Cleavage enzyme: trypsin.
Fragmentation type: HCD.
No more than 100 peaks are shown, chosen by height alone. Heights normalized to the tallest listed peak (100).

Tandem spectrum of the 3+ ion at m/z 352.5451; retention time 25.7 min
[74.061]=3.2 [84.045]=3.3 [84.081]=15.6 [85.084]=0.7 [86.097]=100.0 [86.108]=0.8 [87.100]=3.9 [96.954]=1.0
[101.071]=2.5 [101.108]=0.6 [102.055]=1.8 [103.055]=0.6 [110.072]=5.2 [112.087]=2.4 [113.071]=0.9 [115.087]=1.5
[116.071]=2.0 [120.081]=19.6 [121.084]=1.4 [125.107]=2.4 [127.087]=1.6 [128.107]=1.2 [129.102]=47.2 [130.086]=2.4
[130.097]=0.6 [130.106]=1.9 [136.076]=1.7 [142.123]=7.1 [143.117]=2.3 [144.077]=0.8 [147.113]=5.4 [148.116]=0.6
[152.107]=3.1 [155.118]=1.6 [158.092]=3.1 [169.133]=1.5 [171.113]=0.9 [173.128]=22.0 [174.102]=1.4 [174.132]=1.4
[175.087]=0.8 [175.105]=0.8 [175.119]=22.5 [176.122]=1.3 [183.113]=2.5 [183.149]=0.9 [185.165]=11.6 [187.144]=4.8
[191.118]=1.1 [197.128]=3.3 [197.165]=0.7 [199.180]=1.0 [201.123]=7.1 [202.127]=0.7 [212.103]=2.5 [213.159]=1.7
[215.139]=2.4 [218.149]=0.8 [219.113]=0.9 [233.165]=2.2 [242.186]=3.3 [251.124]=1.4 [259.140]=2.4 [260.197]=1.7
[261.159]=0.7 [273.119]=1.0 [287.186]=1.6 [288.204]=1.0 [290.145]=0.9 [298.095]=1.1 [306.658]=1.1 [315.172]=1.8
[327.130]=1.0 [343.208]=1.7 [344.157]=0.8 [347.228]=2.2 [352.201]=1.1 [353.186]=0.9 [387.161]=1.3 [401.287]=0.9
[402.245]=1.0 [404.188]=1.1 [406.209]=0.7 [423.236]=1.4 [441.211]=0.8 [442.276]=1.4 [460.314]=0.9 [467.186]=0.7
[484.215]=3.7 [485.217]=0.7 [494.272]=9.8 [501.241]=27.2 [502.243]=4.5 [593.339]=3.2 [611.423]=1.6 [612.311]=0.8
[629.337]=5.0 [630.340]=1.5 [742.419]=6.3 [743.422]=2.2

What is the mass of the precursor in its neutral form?
A neutral mass of 1054.613 Da follows from (m/z − 1.00728) × 3.

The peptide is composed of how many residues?
Its length is 9 residues.

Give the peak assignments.
ion	m/z
y1	175.119
y2	290.145
y3	404.188
y4	501.241
y4 2+	251.124
y5	629.337
y5 2+	315.172
y6	742.419
b2	215.139
y1-NH3	158.092
y2-NH3	273.119
y3-NH3	387.161
y4-NH3	484.215
y5-NH3	612.311
y5-NH3 2+	306.658
b2-H2O	197.128
a2	187.144
int. TV-CO	173.128
int. TV-H2O	183.113
int. VL-CO	185.165
int. TV	201.123
int. PN	212.103
int. VL	213.159
int. LK	242.186
int. PND	327.130
immonium T	74.061
immonium K-NH3	84.081
immonium L/I	86.097
immonium K	101.108
immonium R-NH3	112.087
immonium K-NH3 M+1	85.084
immonium L/I M+1	87.100
int. TV-CO M+1	174.132
y1 M+1	176.122
int. TV M+1	202.127
y4-NH3 M+1	485.217
y4 M+1	502.243
y5 M+1	630.340
y6 M+1	743.422

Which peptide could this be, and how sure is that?
LTVLKPNDR - very high

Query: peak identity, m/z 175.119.
m/z: 175.119 | Ion: y1 | Description: the last residue (R), charge 1+

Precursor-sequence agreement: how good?
Compared with the calculated m/z (352.5451), the error amounts to 0.0 ppm.

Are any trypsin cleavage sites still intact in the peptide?
Missed sites: 0.

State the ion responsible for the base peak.
The peak at m/z 86.097 is assigned to immonium L/I, which represents the immonium ion of leucine or isoleucine.